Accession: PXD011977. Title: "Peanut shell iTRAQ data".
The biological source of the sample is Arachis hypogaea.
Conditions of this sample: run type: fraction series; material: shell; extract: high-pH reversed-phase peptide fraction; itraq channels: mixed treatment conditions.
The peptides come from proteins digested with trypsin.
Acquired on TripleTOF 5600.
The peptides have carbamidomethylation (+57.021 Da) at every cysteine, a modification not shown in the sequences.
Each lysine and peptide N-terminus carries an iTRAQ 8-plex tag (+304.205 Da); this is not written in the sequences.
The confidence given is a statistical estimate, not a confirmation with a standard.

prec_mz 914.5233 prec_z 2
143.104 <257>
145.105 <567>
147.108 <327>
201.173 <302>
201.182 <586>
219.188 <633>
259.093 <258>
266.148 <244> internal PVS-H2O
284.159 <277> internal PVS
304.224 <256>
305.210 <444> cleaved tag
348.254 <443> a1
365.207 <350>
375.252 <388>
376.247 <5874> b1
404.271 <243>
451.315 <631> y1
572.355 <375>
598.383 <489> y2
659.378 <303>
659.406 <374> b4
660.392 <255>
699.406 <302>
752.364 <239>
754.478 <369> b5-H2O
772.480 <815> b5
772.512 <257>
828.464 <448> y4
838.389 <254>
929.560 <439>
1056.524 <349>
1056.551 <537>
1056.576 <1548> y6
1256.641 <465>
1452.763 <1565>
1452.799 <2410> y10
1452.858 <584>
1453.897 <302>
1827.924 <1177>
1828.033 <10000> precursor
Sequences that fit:
- APVSLPMETFK - 99%
Elemental formula: C70[13C]14H138N18[15N]2O22S
Bond coverage: 6 of 10
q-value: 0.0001
Stretches of unproven order: P2-S4, P6-M7, E8-T9